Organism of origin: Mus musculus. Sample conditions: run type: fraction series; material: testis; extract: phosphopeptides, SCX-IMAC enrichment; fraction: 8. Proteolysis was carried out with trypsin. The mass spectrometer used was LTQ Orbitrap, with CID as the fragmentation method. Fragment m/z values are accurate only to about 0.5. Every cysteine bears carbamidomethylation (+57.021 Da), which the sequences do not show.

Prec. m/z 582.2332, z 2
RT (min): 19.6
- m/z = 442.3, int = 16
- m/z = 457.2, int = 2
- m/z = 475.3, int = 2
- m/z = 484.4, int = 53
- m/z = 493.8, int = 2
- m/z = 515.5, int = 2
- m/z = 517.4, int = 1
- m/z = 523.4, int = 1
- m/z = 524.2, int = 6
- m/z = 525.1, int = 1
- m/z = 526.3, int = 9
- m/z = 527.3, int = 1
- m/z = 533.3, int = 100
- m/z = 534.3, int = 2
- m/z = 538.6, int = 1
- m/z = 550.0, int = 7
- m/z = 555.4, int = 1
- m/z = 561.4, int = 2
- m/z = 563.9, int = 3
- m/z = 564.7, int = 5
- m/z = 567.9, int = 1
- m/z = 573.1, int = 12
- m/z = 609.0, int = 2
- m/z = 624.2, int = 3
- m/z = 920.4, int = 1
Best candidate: SRSGS(ph)S(ph)PGLR
Match confidence: 0.45
Lower-ranked matches: SRS(ph)GSS(ph)PGLR - 0.35; S(ph)RSGSS(ph)PGLR - 0.05
The peaks do not settle the modification site.
Protein match: Serine/arginine repetitive matrix protein 2 (Srrm2, Q8BTI8)
Location: 1395-1404
What each peak is (top candidate):
- p-H3PO4++, 533.3
- y4, 442.3
- p-H2O++, 573.1
- b6-H3PO4, 624.2
- b5-H3PO4, 457.2